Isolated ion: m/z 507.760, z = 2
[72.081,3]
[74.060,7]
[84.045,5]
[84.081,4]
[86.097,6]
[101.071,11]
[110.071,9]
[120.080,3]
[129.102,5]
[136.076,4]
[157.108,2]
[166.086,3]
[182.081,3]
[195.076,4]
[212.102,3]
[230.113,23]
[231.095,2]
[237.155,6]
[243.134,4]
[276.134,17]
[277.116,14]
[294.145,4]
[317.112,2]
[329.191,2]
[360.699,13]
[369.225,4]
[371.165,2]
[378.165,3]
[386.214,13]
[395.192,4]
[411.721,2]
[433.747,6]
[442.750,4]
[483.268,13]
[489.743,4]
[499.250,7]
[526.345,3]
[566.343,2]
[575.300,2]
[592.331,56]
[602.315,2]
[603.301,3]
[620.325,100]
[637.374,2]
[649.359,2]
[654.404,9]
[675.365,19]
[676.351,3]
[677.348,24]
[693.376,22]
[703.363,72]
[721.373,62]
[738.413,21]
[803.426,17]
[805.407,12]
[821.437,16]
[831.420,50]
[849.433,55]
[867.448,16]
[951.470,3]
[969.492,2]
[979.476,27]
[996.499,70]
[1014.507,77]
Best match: RTAGPHTQF [very high, 99%]
Mods: none | Protein: Mediator of RNA polymerase II transcription subunit 24 (MED24, O75448) | Position in protein: 915-923 | Neutral mass: 1013.505 Da
Fragment assignments:
- 74.060: immonium T
- 84.045: immonium Q-NH3
- 101.071: immonium Q
- 110.071: immonium H
- 120.080: immonium F
- 166.086: y1+
- 212.102: internal TQ-H2O
- 230.113: internal TQ
- 276.134: y2-H2O+
- 277.116: y2-NH3+
- 294.145: y2+
- 329.191: b3+
- 378.165: y3-NH3+
- 386.214: b4+
- 395.192: y3+
- 483.268: b5+
- 499.250: p-NH3++
- 592.331: a6+
- 602.315: b6-H2O+
- 603.301: b6-NH3+
- 620.325: b6+
- 693.376: a7+
- 703.363: b7-H2O+
- 721.373: b7+
- 821.437: a8+
- 831.420: b8-H2O+
- 849.433: b8+
- 1014.507: p+

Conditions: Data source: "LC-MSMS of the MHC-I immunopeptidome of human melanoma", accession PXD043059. The biological material was derived from Homo sapiens. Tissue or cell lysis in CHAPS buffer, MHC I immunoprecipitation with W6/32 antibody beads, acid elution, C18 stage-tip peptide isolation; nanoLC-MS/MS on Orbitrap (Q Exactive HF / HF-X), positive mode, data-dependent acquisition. Conditions of this sample: extract: MHC class I immunoprecipitated peptides. No protease was used to prepare these peptides.